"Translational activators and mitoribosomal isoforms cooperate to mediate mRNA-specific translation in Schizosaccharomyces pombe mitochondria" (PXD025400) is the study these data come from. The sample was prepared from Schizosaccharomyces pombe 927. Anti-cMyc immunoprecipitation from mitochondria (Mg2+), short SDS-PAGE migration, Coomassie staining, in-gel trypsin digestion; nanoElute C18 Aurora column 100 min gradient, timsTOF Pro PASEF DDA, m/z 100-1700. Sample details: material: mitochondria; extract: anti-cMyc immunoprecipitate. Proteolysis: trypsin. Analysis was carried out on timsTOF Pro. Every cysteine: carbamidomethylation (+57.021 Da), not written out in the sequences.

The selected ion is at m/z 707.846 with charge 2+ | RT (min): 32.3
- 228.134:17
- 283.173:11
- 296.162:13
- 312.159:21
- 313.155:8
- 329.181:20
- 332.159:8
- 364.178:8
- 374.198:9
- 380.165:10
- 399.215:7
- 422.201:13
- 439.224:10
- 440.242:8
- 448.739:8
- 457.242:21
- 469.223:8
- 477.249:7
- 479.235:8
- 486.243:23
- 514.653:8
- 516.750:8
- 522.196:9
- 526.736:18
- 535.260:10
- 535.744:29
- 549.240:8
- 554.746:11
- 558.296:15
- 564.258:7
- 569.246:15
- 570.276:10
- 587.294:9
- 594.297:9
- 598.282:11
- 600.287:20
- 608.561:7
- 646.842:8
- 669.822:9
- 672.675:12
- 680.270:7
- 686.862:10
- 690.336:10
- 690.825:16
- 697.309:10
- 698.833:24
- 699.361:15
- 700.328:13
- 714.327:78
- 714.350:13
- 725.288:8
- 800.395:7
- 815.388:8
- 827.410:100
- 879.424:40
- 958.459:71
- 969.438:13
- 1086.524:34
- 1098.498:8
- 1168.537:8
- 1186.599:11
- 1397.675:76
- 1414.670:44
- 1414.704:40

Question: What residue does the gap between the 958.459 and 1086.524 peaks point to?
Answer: The gap is 128.065, which matches glutamine (Q), residue mass 128.059.

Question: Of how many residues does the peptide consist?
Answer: It has 12 residues.

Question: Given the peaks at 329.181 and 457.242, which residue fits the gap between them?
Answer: Here the gap is 128.061, a match for glutamine (Q) with its residue mass of 128.059.

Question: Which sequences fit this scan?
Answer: {"QTVQMLNNSSHR": 0.99}

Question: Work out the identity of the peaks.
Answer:
* 827.410 = y7+
* 714.327 = y6+
* 958.459 = y8+
* 1086.524 = y9+
* 698.833 = prec-H2O++
* 486.243 = y4+
* 312.159 = b3-NH3+
* 457.242 = b4+
* 600.287 = y5+
* 329.181 = b3+
* 228.134 = internal VQ
* 697.309 = y6-NH3+
* 570.276 = b5-H2O+
* 439.224 = b4-H2O+
* 1168.537 = y10-NH3+
* 469.223 = y4-NH3+
* 399.215 = y3+

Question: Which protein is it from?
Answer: Endoplasmic reticulum transmembrane helix translocase (cta4, O14072), residues 692 to 703.

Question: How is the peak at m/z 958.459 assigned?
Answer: Peak m/z 958.459 -> y8+: the last 8 residues (MLNNSSHR), charge 1+.

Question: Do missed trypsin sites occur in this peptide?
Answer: Missed cleavages: none.

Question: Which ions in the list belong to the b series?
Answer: b3 and b4.